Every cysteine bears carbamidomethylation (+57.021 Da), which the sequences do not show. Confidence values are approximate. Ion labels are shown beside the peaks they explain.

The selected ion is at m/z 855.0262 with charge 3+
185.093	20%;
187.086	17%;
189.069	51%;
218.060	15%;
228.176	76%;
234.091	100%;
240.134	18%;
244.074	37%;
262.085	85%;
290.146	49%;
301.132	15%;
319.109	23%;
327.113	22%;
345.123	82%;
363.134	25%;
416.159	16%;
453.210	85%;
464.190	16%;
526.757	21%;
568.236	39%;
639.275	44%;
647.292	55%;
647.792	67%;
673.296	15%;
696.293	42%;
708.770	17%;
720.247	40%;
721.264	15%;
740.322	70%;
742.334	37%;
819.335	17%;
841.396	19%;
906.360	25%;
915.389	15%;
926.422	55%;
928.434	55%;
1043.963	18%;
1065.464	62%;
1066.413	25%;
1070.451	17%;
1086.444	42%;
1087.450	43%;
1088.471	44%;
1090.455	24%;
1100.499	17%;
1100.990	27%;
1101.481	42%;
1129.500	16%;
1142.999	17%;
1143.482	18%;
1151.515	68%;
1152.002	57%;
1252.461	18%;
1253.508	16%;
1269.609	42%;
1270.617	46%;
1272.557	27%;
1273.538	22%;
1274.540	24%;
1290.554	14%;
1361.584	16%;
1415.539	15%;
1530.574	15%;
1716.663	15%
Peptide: unknown
Neutral mass: 2562.057 Da

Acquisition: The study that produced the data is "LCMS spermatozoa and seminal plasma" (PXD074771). The biological material was derived from Equus caballus. Conditions of this sample: material: seminal plasma. Enzyme: trypsin. MS instrument: Q Exactive HF | fragmentation: HCD.